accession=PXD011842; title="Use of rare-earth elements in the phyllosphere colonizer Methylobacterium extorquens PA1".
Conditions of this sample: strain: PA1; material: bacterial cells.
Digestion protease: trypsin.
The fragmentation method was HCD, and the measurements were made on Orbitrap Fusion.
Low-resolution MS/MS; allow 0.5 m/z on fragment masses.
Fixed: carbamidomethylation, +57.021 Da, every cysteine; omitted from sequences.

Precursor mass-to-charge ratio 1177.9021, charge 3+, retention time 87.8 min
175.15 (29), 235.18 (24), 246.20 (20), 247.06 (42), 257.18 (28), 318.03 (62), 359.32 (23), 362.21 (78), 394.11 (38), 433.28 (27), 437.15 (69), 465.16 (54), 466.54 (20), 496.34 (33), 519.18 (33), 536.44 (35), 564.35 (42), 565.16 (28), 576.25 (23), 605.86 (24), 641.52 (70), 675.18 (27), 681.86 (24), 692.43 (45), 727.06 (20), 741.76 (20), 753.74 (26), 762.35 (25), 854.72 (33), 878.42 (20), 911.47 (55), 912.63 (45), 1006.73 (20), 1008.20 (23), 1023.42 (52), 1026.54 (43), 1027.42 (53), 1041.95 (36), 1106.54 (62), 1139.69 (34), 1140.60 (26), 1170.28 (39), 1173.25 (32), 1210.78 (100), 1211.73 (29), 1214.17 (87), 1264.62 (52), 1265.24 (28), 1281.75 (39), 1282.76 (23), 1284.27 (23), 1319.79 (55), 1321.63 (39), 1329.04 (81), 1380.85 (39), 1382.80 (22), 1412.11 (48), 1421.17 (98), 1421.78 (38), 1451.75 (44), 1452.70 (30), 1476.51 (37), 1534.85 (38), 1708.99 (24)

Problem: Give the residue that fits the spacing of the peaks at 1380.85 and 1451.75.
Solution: Delta = 70.90; match: alanine (A) (residue mass 71.04).

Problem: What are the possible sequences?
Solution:
1. AMDFVQGQQTSGASSISQWAAVAALDGTQEHLAR, almost certain, 99%

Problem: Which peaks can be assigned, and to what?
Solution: 1210.78 = y11, 1421.17 = y28 2+, 641.52 = y12 2+, 318.03 = b3, 1106.54 = b10, 911.47 = y8, 465.16 = b4, 1023.42 = y30 3+, 692.43 = b6, 1451.75 = y14, 1026.54 = y9, 564.35 = b5, 1321.63 = b13, 1380.85 = y13, 1170.28 = y23 2+, 1281.75 = y12, 1139.69 = y10, 854.72 = y7, 496.34 = y4, 1452.70 = y14 isotope, 1211.73 = y11 isotope, 175.15 = y1, 675.18 = b6-NH3, 1140.60 = y10 isotope, 762.35 = y15 2+, 1708.99 = y16, 605.86 = y11 2+, 359.32 = y3, 1282.76 = y12 isotope, 246.20 = y2

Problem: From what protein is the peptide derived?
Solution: Aminotransferase (BK022_13195, A0A1S1P8P9), residues 260 to 293 (not unique: other genes encoding it, 1).

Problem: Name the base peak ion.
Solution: The peak at m/z 1210.78 is y11: the last 11 residues (ALDGTQEHLAR), charge 1+.

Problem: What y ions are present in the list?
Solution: y1, y2, y3, y4, y7, y8, y9, y10, y11, y12, y13, y14, y15, y16, y23, y28 and y30.

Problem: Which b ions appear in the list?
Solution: b3, b4, b5, b6, b10 and b13.